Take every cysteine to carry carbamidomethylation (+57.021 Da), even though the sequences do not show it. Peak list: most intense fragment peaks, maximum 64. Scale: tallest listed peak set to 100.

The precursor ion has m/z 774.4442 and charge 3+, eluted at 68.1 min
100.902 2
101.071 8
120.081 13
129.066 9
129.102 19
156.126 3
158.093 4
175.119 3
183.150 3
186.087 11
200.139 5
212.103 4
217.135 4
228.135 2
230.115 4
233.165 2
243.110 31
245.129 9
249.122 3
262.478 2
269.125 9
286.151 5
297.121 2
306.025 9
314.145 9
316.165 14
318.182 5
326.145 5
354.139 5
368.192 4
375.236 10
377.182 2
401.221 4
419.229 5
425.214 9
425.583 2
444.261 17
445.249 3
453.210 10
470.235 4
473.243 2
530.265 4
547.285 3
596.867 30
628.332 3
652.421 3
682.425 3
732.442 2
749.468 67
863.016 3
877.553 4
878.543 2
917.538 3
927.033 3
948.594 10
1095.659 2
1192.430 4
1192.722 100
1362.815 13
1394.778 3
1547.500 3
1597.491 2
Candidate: GANAGVQTFLGIPFAKPPLGPLR
Confidence: almost certain, 99%
Modifications: none
Calculated mass: 2320.3056 Da
Precursor mass error: +2.2 ppm
Share of listed intensity explained: 80%
Protein's organism: Homo sapiens
Measured neutral mass: 2320.311 Da
Order taken from the database: G1-A2, G5-V6, Q7-L10, G11-I12, P18-L22
Matched peaks: 1192.722 y11 | 749.468 y7 | 243.110 b3 | 596.867 y11(2+) | 444.261 internal PFAK | 316.165 internal PFA | 120.081 F immonium | 1362.815 y13 | 186.087 internal AN | 453.210 b6-17 | 375.236 y7(2+) | 948.594 y9 | 314.145 b4 | 129.066 b2 | 245.129 internal PF | 101.071 a2 | 354.139 b5-17 | 286.151 a4 | 200.139 internal AK | 318.182 internal FLG | 419.229 internal TFLG | 158.093 y1-17 | 217.135 internal PF-28 | 877.553 y8 | 212.103 internal QT-18 | 470.235 b6 | 230.115 internal QT | 175.119 y1 | 652.421 y6 | 249.122 internal TF | 917.538 y17-18(2+) | 297.121 b4-17 | 377.182 internal QTF | 1095.659 y10 | 228.135 internal VQ | 732.442 y7-17

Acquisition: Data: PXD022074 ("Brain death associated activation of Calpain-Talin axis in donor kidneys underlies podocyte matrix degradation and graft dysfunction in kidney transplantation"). Organism: Homo sapiens. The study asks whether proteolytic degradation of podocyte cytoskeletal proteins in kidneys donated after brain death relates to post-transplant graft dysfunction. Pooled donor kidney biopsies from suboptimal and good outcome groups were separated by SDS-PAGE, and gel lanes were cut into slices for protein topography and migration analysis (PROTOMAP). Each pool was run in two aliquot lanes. The sample: run type: fraction series; material: kidney cortex biopsy, pooled; fraction: gel slice 12. The proteins underwent trypsin digestion. The mass spectrometer used for acquisition was Q Exactive HF.